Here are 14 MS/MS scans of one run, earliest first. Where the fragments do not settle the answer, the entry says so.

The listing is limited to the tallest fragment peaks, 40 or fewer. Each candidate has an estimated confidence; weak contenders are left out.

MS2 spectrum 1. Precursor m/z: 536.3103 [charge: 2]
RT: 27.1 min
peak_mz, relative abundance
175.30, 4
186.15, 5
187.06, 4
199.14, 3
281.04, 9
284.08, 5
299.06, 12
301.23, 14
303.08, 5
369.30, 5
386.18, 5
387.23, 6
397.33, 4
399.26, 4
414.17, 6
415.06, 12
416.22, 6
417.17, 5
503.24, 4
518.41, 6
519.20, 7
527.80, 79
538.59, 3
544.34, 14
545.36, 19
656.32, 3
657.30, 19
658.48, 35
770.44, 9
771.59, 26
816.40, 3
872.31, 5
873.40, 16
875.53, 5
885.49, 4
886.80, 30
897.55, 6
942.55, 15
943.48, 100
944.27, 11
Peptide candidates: {"KGDIIQ(deam)LQR": 0.95}
Share of listed intensity explained: 50%; Source protein: Bifunctional glutamate/proline--tRNA ligase (Eprs1, Q8CGC7); Position in protein: 666-674; Species: Mus musculus; Order not fixed by the main ion series: none
Ion assignments: y_1 (175.30); b_2 (186.15); b_3-NH3 (284.08); b_3 (301.23); y_2 (303.08); b_4-NH3 (397.33); y_3-NH3 (399.26); b_4 (414.17); y_4 (545.36); b_6 (656.32); y_5 (658.48); y_6 (771.59); y_7 (886.80); b_8 (897.55); y_8 (943.48)

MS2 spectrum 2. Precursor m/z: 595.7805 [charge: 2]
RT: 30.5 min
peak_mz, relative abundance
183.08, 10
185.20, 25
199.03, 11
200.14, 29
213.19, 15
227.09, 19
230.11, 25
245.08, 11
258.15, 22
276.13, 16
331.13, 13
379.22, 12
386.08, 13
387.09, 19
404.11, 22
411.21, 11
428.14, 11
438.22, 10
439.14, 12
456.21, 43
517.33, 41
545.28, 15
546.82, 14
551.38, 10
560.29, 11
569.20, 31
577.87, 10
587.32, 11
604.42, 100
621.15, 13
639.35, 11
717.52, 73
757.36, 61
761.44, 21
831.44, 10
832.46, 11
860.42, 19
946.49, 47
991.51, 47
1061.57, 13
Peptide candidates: {"EDN(deam)NLSLQEK": 0.50, "EDNN(deam)LSLQEK": 0.50}
Source protein: Ras GTPase-activating-like protein IQGAP1 (Iqgap1, Q9JKF1); Position in protein: 1446-1455; Species: Mus musculus
Ion assignments, assuming the first: b_2-H2O (227.09); b_2 (245.08); y_2-H2O (258.15); y_2 (276.13); y_3 (404.11); b_4-H2O (456.21); y_4 (517.33); b_5-H2O (569.20); y_5 (604.42); y_6 (717.52); y_7 (831.44); y_8 (946.49); y_9 (1061.57)

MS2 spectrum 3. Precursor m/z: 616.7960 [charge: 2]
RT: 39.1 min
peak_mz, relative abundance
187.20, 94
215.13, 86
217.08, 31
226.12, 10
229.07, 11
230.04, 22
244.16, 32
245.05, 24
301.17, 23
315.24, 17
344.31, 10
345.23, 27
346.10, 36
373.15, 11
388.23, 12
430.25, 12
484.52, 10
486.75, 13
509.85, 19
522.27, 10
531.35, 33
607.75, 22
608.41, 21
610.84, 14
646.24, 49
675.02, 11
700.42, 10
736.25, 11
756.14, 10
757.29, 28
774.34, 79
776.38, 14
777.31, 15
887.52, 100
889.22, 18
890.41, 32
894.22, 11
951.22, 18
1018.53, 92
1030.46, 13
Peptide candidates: {"DVMLQN(deam)GETPK": 0.99}
Share of listed intensity explained: 61%; Source protein: Chromodomain-helicase-DNA-binding protein 4 (Chd4, Q6PDQ2); Position in protein: 1674-1684; Species: Mus musculus; Order not fixed by the main ion series: D1-V2, G7-E8, P10-K11
Ion assignments: a_2 (187.20); b_2 (215.13); y_2-H2O (226.12); y_2 (244.16); y_3 (345.23); b_3 (346.10); y_9(2+) (509.85); y_5 (531.35); precursor-H2O(2+) (607.75); y_6 (646.24); y_7 (774.34); y_8 (887.52); y_9 (1018.53)

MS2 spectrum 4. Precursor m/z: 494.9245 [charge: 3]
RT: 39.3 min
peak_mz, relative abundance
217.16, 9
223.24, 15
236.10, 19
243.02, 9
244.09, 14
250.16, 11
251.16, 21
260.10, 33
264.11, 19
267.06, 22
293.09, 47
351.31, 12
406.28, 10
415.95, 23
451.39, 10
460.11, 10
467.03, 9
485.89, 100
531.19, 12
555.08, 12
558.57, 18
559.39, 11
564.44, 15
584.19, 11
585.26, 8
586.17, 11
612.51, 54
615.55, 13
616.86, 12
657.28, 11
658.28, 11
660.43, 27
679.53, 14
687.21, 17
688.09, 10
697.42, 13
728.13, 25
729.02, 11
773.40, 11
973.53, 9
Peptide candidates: {"HISLLHEYN(deam)DIK": 0.95}
Share of listed intensity explained: 30%; Source protein: DNA repair protein SWI5 homolog (Swi5, Q8K3D3); Position in protein: 47-58; Species: Mus musculus; Order not fixed by the main ion series: H1-I2, S3-L5, Y8-N9, I11-K12
Ion assignments: a_2 (223.24); b_2 (251.16); y_2 (260.10); b_6(2+) (351.31); b_7(2+) (415.95); b_4 or y_7-H2O(2+) (451.39); y_7(2+) (460.11); b_9(2+) (555.08); b_5 (564.44); b_10(2+) (612.51); y_10(2+) (616.86)

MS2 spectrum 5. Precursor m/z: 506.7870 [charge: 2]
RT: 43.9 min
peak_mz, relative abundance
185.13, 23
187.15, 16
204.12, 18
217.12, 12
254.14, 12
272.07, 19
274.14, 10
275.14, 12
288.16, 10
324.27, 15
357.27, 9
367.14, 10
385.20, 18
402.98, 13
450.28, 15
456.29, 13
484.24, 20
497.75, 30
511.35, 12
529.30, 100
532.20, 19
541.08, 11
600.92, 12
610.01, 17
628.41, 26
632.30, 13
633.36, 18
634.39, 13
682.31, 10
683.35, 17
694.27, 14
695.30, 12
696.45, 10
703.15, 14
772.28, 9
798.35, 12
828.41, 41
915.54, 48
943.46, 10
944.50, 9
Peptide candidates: {"PSSLVPLDGK": 0.99}
Share of listed intensity explained: 58%; Order not fixed by the main ion series: P6-L7, G9-K10
Ion assignments: b_2 (185.13); y_2-NH3 (187.15); y_2 (204.12); b_3-H2O (254.14); b_3 (272.07); a_4 (357.27); b_4-H2O (367.14); b_4 (385.20); a_5 (456.29); b_5 (484.24); precursor-H2O(2+) (497.75); y_5 (529.30); y_6 (628.41); b_7 (694.27); y_8 (828.41); y_9 (915.54)

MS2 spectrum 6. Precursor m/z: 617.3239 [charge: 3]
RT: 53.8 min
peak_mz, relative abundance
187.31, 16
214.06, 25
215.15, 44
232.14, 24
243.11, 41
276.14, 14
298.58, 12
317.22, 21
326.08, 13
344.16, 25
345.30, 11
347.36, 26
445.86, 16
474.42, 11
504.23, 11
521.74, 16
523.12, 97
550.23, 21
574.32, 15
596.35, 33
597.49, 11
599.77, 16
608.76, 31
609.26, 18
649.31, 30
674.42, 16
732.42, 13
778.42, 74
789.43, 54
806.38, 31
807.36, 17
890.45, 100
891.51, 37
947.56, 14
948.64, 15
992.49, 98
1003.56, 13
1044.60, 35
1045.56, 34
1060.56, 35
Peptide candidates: {"KPAQGNPLPPQIFN(deam)GDR": 0.45, "another sequence or form": 0.55}
Ion assignments: b_6(2+) (298.58); y_3 or b_7(2+) (347.36); y_8(2+) (474.42); y_9(2+) (523.12); b_6 (596.35); b_6 13C (597.49); y_5 (609.26); b_8 (806.38); b_8 13C (807.36); y_8 (947.56); y_9 (1044.60)

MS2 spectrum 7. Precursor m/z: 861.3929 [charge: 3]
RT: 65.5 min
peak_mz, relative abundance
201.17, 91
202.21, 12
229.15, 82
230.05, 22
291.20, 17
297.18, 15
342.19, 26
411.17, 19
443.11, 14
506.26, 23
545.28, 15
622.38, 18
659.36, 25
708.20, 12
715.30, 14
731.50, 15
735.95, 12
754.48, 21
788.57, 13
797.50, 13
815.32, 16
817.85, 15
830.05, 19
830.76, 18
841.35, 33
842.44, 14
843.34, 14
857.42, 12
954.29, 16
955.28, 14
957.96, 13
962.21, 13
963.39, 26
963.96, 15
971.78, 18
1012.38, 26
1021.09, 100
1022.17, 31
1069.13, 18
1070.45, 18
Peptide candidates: {"DLISLDSIDNHSSTGGQSDQGYGSK via the M+1 peak": 0.70, "DLISLDSIDN(deam)HSSTGGQSDQGYGSK": 0.15, "another sequence or form": 0.15}
Ion assignments, assuming the first: a_2 (201.17); b_2 (229.15); y_3 (291.20); b_3 (342.19); b_4-H2O (411.17); y_7 (754.48); y_8 (841.35); y_8 13C (842.44); b_8 (857.42)

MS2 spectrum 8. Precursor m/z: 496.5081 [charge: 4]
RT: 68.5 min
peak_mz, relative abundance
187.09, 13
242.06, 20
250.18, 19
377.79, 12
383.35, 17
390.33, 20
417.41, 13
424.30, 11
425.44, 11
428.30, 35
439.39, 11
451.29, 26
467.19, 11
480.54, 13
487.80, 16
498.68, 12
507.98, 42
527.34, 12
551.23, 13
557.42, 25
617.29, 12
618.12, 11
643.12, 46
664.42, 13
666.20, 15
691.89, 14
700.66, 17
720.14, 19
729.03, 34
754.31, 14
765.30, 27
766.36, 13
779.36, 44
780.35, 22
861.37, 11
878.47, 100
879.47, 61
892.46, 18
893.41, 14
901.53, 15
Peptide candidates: {"IQEGVGN(deam)GNVLFHSFVHK": 0.75, "IQEGVGNGN(deam)VLFHSFVHK": 0.20}
Source protein: Suppressor of SWI4 1 homolog (Ppan, Q91YU8); Position in protein: 286-303; Species: Mus musculus
Ion assignments, assuming the first: b_2 (242.06); y_6(2+) (377.79); y_3 (383.35); b_4 (428.30); y_7(2+) (451.29); y_8(2+) (507.98); b_5 (527.34); y_9(2+) (557.42); y_5 (617.29); y_11(2+) (643.12); y_12(2+) (700.66); y_13(2+) (729.03); y_6 (754.31); y_7 (901.53)

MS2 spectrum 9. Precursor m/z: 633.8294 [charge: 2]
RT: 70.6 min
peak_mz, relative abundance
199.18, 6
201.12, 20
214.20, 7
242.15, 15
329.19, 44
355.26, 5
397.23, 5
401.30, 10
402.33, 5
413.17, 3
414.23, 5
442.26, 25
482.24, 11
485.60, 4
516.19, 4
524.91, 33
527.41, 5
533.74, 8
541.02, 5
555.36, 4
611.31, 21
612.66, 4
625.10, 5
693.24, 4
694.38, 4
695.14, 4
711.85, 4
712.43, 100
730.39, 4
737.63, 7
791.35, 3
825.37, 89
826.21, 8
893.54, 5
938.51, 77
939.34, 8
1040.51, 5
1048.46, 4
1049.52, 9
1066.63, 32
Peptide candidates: {"SLQLITEC(cam)FR": 0.99}
Share of listed intensity explained: 82%; Source protein: Ataxin-10 (Atxn10, P28658); Position in protein: 77-86; Species: Mus musculus; Order not fixed by the main ion series: S1-L2, C8-R10
Ion assignments: b_2 (201.12); b_3 (329.19); y_6(2+) (413.17); a_4 (414.23); b_4 (442.26); y_3 (482.24); y_8-H2O(2+) (524.91); a_5 (527.41); y_8(2+) (533.74); b_5 (555.36); y_4 (611.31); y_5-H2O (694.38); y_5 (712.43); y_6 (825.37); y_6 13C (826.21); y_7 (938.51); y_7 13C (939.34); y_8-H2O (1048.46); y_8-NH3 (1049.52); y_8 (1066.63)

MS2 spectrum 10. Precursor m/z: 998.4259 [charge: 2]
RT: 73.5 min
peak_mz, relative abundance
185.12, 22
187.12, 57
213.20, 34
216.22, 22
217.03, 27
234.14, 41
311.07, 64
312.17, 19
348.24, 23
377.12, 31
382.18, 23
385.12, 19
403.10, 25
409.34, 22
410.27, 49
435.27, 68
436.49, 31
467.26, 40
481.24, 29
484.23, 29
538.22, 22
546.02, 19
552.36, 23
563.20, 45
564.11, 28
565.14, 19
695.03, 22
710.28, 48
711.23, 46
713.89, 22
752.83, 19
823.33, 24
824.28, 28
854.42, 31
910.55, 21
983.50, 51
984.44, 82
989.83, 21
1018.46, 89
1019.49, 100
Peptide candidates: {"SVTDC(cam)TSN(deam)FC(cam)LFQSNSK": 0.70, "SVTDC(cam)TSNFC(cam)LFQ(deam)SNSK": 0.20, "SVTDC(cam)TSNFC(cam)LFQSN(deam)SK": 0.10}
Source protein: Serotransferrin (TF, Q29443); Position in protein: 637-653; Species: Bos taurus
Ion assignments, assuming the first: b_2 (187.12); y_2-H2O (216.22); y_2-NH3 (217.03); y_2 (234.14); y_3 (348.24); b_4-H2O (385.12); b_4 (403.10); y_4 (435.27); y_5 or b_5 (563.20); y_6 (710.28); y_7 (823.33); y_8 (983.50)

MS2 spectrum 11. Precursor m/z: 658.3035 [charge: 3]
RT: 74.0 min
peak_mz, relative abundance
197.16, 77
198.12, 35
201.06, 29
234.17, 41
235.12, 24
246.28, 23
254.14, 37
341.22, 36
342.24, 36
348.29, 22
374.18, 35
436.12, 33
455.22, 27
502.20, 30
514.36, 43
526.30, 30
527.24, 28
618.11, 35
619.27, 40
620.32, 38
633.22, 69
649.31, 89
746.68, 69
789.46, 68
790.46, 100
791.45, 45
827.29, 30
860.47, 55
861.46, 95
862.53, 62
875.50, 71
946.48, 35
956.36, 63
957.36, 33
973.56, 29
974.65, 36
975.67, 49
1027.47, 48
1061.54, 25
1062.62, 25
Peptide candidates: {"NPGVGN(deam)GDDEAAELMQQVK": 0.70, "N(deam)PGVGNGDDEAAELMQQVK": 0.25}
Source protein: Microtubule-associated protein RP/EB family member 1 (Mapre1, Q61166); Position in protein: 183-201; Species: Mus musculus
Ion assignments, assuming the first: y_2 (246.28); y_3 (374.18); y_4 (502.20); b_11(2+) (514.36); y_5 (633.22); b_9 (827.29); y_7 (875.50); y_8 (946.48); b_10 (956.36); b_10 13C (957.36); b_11 (1027.47)

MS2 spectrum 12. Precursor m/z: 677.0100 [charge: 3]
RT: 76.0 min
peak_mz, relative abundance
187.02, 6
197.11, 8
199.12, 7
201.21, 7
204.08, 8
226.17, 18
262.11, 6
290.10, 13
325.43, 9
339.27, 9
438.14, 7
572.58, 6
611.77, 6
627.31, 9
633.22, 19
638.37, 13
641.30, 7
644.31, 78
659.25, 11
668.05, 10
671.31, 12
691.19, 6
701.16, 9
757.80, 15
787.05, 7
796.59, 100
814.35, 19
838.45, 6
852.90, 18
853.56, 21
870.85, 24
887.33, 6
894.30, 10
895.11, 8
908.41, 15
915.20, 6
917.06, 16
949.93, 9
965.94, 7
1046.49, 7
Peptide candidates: {"VPQLPITNFN(deam)RDWQDGK": 0.50, "VPQLPITN(deam)FNRDWQDGK": 0.40}
Source protein: Filamin-C (Flnc, Q8VHX6); Position in protein: 174-190; Species: Mus musculus
Ion assignments, assuming the first: y_2-NH3 (187.02); b_2 (197.11); y_2 (204.08); b_4 (438.14); y_15(3+) (611.77); y_5 (633.22); y_16(3+) (644.31); precursor-H2O(3+) (671.31); y_11(2+) (691.19); y_13(2+) (796.59); y_14(2+) (852.90); y_7-NH3 (887.33); y_15-NH3(2+) or y_15-H2O(2+) (908.41); y_15(2+) (917.06); y_16(2+) (965.94)

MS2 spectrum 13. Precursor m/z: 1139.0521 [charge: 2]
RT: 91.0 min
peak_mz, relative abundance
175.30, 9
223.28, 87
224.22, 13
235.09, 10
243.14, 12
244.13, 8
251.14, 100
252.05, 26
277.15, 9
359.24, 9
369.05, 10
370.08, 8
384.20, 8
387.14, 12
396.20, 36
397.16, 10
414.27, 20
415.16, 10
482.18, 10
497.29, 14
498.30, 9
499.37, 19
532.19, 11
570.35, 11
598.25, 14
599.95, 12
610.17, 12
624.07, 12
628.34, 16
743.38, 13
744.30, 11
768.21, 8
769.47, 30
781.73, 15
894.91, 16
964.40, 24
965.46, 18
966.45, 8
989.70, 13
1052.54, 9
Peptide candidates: {"HLYTLDGGDIINALC(cam)FSPN(deam)R": 0.95}
Share of listed intensity explained: 49%; Source protein: Small ribosomal subunit protein RACK1 (Rack1, P68040); Position in protein: 226-245; Species: Mus musculus; Order not fixed by the main ion series: H1-L2, T4-L5, G7-I11, A13-S17, P18-R20
Ion assignments: a_2 (223.28); b_2 (251.14); y_3 (387.14); b_3-H2O (396.20); b_3-H2O 13C (397.16); b_3 (414.27); b_4-H2O (497.29); b_11(2+) (599.95); b_5 (628.34); b_6 (743.38); y_8 (965.46); y_8 13C (966.45)

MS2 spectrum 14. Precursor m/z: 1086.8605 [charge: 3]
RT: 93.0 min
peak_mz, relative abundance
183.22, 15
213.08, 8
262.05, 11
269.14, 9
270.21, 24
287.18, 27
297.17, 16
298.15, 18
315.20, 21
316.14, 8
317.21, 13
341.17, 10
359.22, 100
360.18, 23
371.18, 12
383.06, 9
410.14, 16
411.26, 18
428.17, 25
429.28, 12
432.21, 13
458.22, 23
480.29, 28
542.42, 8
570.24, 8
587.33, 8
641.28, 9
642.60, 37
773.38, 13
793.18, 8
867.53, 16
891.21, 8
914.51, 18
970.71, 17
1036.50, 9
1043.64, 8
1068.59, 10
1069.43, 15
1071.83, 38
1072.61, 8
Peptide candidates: {"QWLC(cam)APLC(cam)SPSAISDRLDAVEDLMAVPDK via the M+1 peak": 0.90}
Share of listed intensity explained: 54%; Source protein: DNA mismatch repair protein Msh6 (Msh6, P54276); Position in protein: 773-801; Species: Mus musculus; Order not fixed by the main ion series: Q1-W2, C4-D22, L23-A25, D28-K29
Ion assignments: y_2 (262.05); a_2 (287.18); b_2-H2O (297.17); b_2-NH3 (298.15); b_2 (315.20); y_3-H2O (341.17); y_3 (359.22); y_3 13C (360.18); b_3-H2O (410.14); b_3-NH3 (411.26); b_3 (428.17); y_4 (458.22); b_4-H2O (570.24); b_5-H2O (641.28); y_7 (773.38); y_20(2+) or b_19(2+) (1071.83)

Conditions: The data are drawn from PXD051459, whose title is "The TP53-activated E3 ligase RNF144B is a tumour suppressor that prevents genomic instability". This sample is of Mus musculus origin. The study asks which proteins the TP53 target E3 ubiquitin ligase RNF144B controls during suppression of transformation. Oncogene-expressing (E1A and HRas G12V) mouse embryonic fibroblasts carrying a control shRNA against Renilla luciferase or an shRNA against Rnf144b were compared by label-free steady-state proteomics in three biological replicates each. The sample: material: oncogene-expressing (E1A, HRas G12V) mouse embryonic fibroblasts; genotype: Rnf144b knockdown (shRNA); medium: DMEM with 10% FBS. The sample was digested using trypsin. Acquired on Orbitrap Eclipse with HCD. The fragment scans are low resolution (about ±0.5 m/z).